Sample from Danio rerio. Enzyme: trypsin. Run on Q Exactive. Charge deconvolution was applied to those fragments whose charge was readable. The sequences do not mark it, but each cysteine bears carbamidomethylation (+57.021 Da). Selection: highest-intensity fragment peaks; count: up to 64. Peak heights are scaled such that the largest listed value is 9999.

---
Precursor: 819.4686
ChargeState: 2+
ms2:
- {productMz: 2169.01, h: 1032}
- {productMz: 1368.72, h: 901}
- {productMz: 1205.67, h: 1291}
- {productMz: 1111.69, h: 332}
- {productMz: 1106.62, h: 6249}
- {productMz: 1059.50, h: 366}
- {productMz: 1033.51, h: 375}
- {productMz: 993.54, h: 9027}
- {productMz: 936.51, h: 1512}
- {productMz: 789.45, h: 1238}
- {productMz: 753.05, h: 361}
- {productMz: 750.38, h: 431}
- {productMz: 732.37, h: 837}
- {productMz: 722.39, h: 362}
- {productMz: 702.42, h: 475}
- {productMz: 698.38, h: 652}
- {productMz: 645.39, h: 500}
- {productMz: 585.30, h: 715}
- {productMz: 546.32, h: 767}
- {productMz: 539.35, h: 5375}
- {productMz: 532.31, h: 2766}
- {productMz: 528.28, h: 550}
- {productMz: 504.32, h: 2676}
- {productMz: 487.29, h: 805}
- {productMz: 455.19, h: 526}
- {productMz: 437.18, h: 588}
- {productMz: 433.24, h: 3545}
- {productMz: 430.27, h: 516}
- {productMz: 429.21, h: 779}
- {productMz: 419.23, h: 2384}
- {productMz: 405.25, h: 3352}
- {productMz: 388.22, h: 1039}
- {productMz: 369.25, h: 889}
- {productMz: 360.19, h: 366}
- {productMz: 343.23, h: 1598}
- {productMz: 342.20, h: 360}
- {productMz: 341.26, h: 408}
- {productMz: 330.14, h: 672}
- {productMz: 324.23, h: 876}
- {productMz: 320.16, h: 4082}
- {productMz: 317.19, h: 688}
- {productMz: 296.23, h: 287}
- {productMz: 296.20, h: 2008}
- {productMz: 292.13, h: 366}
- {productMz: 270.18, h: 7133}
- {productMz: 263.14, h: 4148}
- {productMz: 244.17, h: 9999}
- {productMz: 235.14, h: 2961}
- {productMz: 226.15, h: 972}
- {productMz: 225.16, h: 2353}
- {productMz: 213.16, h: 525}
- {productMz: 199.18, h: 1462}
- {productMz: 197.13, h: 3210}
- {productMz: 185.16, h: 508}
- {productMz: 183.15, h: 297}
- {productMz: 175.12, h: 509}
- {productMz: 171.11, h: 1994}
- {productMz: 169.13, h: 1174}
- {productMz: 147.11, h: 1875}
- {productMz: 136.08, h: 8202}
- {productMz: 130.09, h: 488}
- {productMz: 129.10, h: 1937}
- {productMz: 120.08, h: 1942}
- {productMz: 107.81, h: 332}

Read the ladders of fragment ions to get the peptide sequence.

Precursor at m/z 819.4686 and 2+, hence neutral mass 1636.923 Da.

y series, C-terminal residue first, counted from water plus a proton (19.018):
y1 147.11: +128.09 = K
y2 244.17: +97.06 = P
y3 343.23: +99.06 = V
y5 539.35: +196.12 = a gap, perhaps P + V
y7 789.45: +250.10 = a gap, perhaps S + Y
y9 993.54: +204.09 = a gap, perhaps F + G
y10 1106.62: +113.08 = L/I
What is left from the last y ion to MH+: 531.31 = an unresolved gap

b ions, from the N-terminus, starting at a proton (1.007):
b2 171.11: +170.10 = a gap, perhaps A + V, or G + L/I
b3 270.18: +99.07 = V
b4 433.24: +163.06 = Y
b5 532.31: +99.07 = V
b6 645.39: +113.08 = L/I
b7 702.42: +57.03 = G
b9 936.51: +234.09 = a gap, perhaps A + Y, or F + S

Given the precursor mass, the b ion at 702.42 and the y ion at 789.45 break bonds that are 147.07 apart: F
Given the precursor mass, the b ion at 936.51 and the y ion at 789.45 break bonds that are 87.02 apart: S
Given the precursor mass, the b ion at 936.51 and the y ion at 539.35 break bonds that are 163.08 apart: Y

The steps fix [170.10]VYVLGFSY[196.12]VPK, where a mass stands for residues that they leave open. L is written for L/I.

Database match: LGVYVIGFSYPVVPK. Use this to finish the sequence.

Gap 170.10 -> LG (170.106)
Gap 196.12 -> PV (196.121)
The whole peptide comes to 1636.923 Da, against 1636.923 measured.

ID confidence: 0.99
Fragment matches: 147.11 y1; 244.17 y2; 343.23 y3; 539.35 y5; 789.45 y7; 993.54 y9; 1106.62 y10; 171.11 b2; 270.18 b3; 433.24 b4; 532.31 b5; 645.39 b6; 702.42 b7; 936.51 b9; 129.10 y1-H2O; 130.09 y1-NH3; 226.15 y2-H2O; 405.25 a4; 504.32 a5; 169.13 internal PV-CO; 185.16 internal VI-CO; 197.13 internal PV; 213.16 internal VI; 235.14 internal VY-CO; 263.14 internal VY; 292.13 internal GFS; 296.20 internal PVV; 320.16 internal GVY; 360.19 internal YPV; 419.23 internal GVYV; 455.19 internal GFSY; 120.08 Imm-F; 136.08 Imm-Y